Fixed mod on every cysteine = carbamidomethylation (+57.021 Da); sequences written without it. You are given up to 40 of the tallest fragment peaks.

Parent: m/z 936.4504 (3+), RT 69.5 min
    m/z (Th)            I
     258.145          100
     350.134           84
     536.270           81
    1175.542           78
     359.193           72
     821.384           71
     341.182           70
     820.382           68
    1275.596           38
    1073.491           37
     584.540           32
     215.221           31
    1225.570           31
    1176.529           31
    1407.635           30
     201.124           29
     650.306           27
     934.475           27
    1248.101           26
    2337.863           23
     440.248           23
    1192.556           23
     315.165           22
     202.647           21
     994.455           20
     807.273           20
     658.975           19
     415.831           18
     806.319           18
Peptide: GK[+72.0211]TVGFGTNNSEHITYLEHNPYEK (prob. 40%)
Measured neutral mass: 2806.329 Da
Fragment assignments:
201.12  TV internal
258.15  b2
341.18  b3-H2O
359.19  b3
440.25  b4-H2O
536.27  y4
650.31  y5
934.48  b9
994.46  y16^2
1073.49  y18^2
1175.54  y20^2
1176.53  b21-NH3^2
1192.56  y9
1275.60  y22^2

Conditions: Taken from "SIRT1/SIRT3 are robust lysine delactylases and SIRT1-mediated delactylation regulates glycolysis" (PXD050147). Species: Homo sapiens. The study asks whether the sirtuins SIRT1 and SIRT3 remove lysine lactylation (Kla) and which proteins they target. Proteins from wild-type, SIRT1 knockout and SIRT3 knockout HepG2 cells were digested, and lactylated or acetylated peptides were enriched with pan-specific antibodies and quantified. Sample conditions: strain: HepG2; material: cells; health: hepatoblastoma; genotype: SIRT1 knockout; extract: lysine lactylation peptide enrichment (pan anti-Kla). Protease used: trypsin. How were the spectra acquired? On Q Exactive HF, using HCD.